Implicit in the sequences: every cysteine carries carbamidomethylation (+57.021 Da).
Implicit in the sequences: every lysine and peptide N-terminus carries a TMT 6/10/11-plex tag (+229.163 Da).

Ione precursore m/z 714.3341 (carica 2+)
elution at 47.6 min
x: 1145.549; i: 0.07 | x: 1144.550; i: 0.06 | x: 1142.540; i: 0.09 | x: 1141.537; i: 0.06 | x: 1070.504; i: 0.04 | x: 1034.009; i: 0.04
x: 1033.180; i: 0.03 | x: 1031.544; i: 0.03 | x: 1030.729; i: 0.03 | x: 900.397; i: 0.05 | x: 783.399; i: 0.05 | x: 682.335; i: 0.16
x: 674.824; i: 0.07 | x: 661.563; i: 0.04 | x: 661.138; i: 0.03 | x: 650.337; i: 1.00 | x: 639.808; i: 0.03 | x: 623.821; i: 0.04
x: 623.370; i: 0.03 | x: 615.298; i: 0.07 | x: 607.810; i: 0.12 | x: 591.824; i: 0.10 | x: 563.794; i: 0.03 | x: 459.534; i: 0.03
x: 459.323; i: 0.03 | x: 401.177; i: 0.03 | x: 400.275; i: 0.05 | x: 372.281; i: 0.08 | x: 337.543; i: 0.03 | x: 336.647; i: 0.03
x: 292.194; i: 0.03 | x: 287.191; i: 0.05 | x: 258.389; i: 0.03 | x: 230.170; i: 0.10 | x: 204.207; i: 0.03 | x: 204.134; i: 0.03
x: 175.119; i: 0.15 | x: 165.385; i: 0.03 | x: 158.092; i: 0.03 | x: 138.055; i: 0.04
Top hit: GLM[Oxidation]GM[Oxidation]CVNER, fairly confident
Mods: oxidation on M3 and oxidation on M5; Formula: C53[13C]4H99N16[15N]O19S3; Monoisotopic mass: 1426.6570 Da; Mass error: -2.3 ppm; Cleavages seen: 3 of 9; Organism: Mus musculus; Residues the ladder does not order: M3-E9
Fragment matches:
x: 1145.549; i: 0.07; assignment: unassigned | x: 1144.550; i: 0.06; assignment: unassigned | x: 1142.540; i: 0.09; assignment: unassigned | x: 1141.537; i: 0.06; assignment: unassigned | x: 1070.504; i: 0.04; assignment: unassigned | x: 1034.009; i: 0.04; assignment: unassigned
x: 1033.180; i: 0.03; assignment: unassigned | x: 1031.544; i: 0.03; assignment: unassigned | x: 1030.729; i: 0.03; assignment: unassigned | x: 900.397; i: 0.05; assignment: unassigned | x: 783.399; i: 0.05; assignment: unassigned | x: 682.335; i: 0.16; assignment: p-CH4SO++
x: 674.824; i: 0.07; assignment: unassigned | x: 661.563; i: 0.04; assignment: unassigned | x: 661.138; i: 0.03; assignment: unassigned | x: 650.337; i: 1.00; assignment: unassigned | x: 639.808; i: 0.03; assignment: unassigned | x: 623.821; i: 0.04; assignment: unassigned
x: 623.370; i: 0.03; assignment: unassigned | x: 615.298; i: 0.07; assignment: unassigned | x: 607.810; i: 0.12; assignment: unassigned | x: 591.824; i: 0.10; assignment: unassigned | x: 563.794; i: 0.03; assignment: unassigned | x: 459.534; i: 0.03; assignment: unassigned
x: 459.323; i: 0.03; assignment: unassigned | x: 401.177; i: 0.03; assignment: y3-NH3 | x: 400.275; i: 0.05; assignment: b2 | x: 372.281; i: 0.08; assignment: a2 | x: 337.543; i: 0.03; assignment: unassigned | x: 336.647; i: 0.03; assignment: unassigned
x: 292.194; i: 0.03; assignment: unassigned | x: 287.191; i: 0.05; assignment: b1 | x: 258.389; i: 0.03; assignment: unassigned | x: 230.170; i: 0.10; assignment: whole tag | x: 204.207; i: 0.03; assignment: unassigned | x: 204.134; i: 0.03; assignment: unassigned
x: 175.119; i: 0.15; assignment: y1 | x: 165.385; i: 0.03; assignment: unassigned | x: 158.092; i: 0.03; assignment: y1-NH3 | x: 138.055; i: 0.04; assignment: unassigned

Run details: organism=Mus musculus. The peptides come from proteins digested with trypsin. The spectra come from Q Exactive, and fragmentation was by HCD.